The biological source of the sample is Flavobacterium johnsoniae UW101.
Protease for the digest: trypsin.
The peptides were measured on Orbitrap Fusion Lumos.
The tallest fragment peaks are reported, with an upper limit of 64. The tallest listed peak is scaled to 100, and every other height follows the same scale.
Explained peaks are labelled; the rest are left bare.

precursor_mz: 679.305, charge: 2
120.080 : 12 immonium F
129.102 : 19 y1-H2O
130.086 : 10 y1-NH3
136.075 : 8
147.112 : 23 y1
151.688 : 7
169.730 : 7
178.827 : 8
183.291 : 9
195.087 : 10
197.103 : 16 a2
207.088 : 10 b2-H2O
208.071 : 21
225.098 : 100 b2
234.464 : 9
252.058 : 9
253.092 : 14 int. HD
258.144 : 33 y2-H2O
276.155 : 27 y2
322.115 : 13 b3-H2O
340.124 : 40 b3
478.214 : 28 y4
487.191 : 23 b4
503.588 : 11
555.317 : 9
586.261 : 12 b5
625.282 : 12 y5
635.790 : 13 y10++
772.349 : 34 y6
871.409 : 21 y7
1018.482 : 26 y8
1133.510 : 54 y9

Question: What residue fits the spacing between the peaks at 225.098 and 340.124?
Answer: The interval measures 115.026 and matches aspartate (D), residue mass 115.027.

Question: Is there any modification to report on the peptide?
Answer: Nope.

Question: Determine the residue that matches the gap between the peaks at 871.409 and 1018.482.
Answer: The gap is 147.073, which matches phenylalanine (F), residue mass 147.068.

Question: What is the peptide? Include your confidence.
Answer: SHDFVFFSDEK, probability 99%

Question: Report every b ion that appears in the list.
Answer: b2, b3, b4 and b5.

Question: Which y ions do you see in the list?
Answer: y1, y2, y4, y5, y6, y7, y8, y9 and y10.

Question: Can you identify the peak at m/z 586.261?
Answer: At m/z 586.261: b5, corresponding to the first 5 residues (SHDFV), charge 1+.